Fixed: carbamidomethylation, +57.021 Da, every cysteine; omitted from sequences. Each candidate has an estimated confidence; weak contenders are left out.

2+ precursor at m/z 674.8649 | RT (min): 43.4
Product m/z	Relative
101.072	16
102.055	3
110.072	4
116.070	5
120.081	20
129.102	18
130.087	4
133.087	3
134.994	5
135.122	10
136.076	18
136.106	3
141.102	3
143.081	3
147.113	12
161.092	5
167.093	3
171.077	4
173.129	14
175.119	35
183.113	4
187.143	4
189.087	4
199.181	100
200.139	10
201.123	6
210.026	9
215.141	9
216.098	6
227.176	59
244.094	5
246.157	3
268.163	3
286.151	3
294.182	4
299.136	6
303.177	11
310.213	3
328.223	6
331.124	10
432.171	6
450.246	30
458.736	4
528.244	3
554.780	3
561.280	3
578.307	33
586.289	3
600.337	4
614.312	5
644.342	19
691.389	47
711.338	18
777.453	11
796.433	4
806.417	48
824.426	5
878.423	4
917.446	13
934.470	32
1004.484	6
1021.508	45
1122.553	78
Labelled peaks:
- imm Q, 101.072
- imm F, 120.081
- internal-TS-CO, 161.092
- internal-TS-H2O, 171.077
- y1, 175.119
- internal-LT-CO, 187.143
- internal-TS, 189.087
- a2, 199.181
- internal-LT, 215.141
- internal-SQ, 216.098
- b2, 227.176
- internal-QD, 244.094
- y2-NH3, 286.151
- y2, 303.177
- b3-H2O, 310.213
- b3, 328.223
- internal-SQD, 331.124
- internal-TSQD, 432.171
- y3, 450.246
- y7-H2O^2+, 458.736
- y4-NH3, 561.280
- y4, 578.307
- y5, 691.389
- y6, 806.417
- y7-NH3, 917.446
- y7, 934.470
- y8-NH3, 1004.484
- y8, 1021.508
- y9, 1122.553
ID: LLTSQDLQFQR
Estimated probability: 0.99
Calculated mass: 1347.7147 Da; Cleavages seen: 9 of 10; Protein match: Probable helicase senataxin (Setx, A2AKX3); Neutral mass: 1347.715 Da; Order not shown by the fragments: none

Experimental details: Material from Mus musculus was analysed. The sample: material: embryonic stem cells; silac mix: Tet1 FLAG IP (light) vs empty vector IP (heavy). Digestion was done with trypsin. Measured on LTQ Orbitrap Velos (HCD).